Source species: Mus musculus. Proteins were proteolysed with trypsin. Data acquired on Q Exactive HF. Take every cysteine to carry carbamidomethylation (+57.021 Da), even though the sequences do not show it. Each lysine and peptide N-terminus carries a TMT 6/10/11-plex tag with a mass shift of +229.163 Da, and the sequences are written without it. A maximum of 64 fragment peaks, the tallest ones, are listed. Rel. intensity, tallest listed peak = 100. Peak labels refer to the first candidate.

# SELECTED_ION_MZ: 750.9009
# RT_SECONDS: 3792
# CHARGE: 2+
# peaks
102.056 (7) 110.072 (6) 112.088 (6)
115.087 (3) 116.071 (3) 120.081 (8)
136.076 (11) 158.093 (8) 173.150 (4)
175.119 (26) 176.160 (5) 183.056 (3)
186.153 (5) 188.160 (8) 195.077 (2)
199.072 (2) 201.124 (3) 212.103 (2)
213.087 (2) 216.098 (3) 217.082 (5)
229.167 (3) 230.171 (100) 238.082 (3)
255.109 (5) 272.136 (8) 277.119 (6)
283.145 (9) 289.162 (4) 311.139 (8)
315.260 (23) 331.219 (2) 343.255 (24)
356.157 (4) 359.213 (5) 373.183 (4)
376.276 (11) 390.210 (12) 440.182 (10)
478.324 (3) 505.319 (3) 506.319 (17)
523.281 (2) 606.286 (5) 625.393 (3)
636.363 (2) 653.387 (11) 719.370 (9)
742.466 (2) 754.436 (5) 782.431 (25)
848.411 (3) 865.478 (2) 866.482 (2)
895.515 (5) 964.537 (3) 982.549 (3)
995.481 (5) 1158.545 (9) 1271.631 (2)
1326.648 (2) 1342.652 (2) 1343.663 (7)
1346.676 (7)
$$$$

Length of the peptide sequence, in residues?
It contains 10 residues.

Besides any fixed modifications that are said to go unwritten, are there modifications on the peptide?
None to report.

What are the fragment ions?
immonium E = 102.056 | immonium R-NH3 = 112.088 | immonium F = 120.081 | immonium Y = 136.076 | y1-NH3 = 158.093 | y1 = 175.119 | int SE-H2O = 199.072 | int IS = 201.124 | int TN = 216.098 | int SE = 217.082 | intact tag = 230.171 | y2-NH3 = 272.136 | int FE = 277.119 | int YF-CO = 283.145 | y2 = 289.162 | int YF = 311.139 | a1 = 315.260 | b1 = 343.255 | y3-NH3 = 373.183 | y3 = 390.210 | int YFE = 440.182 | a2 = 478.324 | b2 = 506.319 | y5 = 606.286 | a3 = 625.393 | b3 = 653.387 | y6 = 719.370 | a4 = 754.436 | b4 = 782.431 | y7 = 848.411 | b5 = 895.515 | b6-H2O = 964.537 | b6 = 982.549 | y8 = 995.481 | y9 = 1158.545

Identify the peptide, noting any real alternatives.
IYFEISETNR (prob. 99%)

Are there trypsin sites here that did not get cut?
No missed cleavages.

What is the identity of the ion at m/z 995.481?
m/z 995.481 = y8; the last 8 residues (FEISETNR), charge 1+.

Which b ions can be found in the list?
b1, b2, b3, b4, b5 and b6.